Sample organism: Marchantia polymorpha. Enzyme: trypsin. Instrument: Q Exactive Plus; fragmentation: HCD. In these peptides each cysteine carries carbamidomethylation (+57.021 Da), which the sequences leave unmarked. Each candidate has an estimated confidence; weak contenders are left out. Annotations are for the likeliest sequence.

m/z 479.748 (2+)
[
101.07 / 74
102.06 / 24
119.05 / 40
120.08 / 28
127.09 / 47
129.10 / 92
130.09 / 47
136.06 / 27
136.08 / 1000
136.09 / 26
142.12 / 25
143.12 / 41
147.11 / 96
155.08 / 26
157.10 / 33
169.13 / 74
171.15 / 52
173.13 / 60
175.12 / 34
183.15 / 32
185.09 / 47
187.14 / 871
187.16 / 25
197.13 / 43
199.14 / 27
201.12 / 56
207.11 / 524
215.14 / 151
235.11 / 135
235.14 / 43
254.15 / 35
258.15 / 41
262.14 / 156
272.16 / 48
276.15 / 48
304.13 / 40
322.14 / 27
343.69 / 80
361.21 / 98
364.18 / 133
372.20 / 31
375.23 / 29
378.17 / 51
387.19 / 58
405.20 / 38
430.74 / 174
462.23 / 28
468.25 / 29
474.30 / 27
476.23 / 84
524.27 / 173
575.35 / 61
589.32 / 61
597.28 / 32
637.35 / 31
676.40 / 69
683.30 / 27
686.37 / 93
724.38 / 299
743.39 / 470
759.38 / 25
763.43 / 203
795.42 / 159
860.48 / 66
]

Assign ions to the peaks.
y1-H2O+ 129.10
y1-NH3+ 130.09
imm. Y 136.08
y1+ 147.11
internal-SI-CO 173.13
internal-SI 201.12
a2+ 207.11
b2+ 235.11
y2+ 262.14
b3-H2O+ 304.13
b3+ 322.14
y3+ 361.21
internal-SIY 364.18
internal-YVD 378.17
y4+ 524.27
y5+ 637.35
y6+ 724.38
y7+ 795.42

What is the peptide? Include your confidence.
YASIYVDK
Confidence in the match: 99%
Probable second peptide in the scan: TLGPLAEEK (2+, m/z 479.27): b2+ 215.14, b3+ 272.16, y2+ 276.15, y4+ 476.23, y5+ 589.32, y6+ 686.37, y7+ 743.39